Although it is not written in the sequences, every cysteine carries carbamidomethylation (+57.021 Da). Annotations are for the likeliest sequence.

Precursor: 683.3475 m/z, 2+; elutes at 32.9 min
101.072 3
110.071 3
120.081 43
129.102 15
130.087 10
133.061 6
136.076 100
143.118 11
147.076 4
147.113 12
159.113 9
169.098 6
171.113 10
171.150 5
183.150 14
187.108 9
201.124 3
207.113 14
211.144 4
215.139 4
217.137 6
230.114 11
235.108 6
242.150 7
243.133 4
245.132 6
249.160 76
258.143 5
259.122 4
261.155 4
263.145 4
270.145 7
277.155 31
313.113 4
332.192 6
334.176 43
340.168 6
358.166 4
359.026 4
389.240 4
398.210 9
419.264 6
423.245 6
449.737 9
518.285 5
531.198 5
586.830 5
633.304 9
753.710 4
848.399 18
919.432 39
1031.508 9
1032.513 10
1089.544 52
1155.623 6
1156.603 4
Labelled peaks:
ion	m/z
y1	147.11
y3	389.24
y4	518.29
y5	633.30
y8	919.43
y9	1032.51
y10	1089.54
b2	277.16
b3	334.18
b8	848.40
y1-H2O	129.10
y1-NH3	130.09
y2-H2O	258.14
a2	249.16
LG-CO internal	143.12
LG internal	171.11
EL-CO internal	215.14
GIA internal	242.15
EL internal	243.13
immonium Q	101.07
immonium Y	136.08
Top candidate: YLGIASQDELEK
Estimated probability: 99%
Calculated mass: 1364.6824 Da
Cleavages seen: 7 of 11
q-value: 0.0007
Precursor neutral mass: 1364.680 Da

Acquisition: Proteolysis was carried out with trypsin. MS2 spectra: HCD, acquired on Q Exactive HF.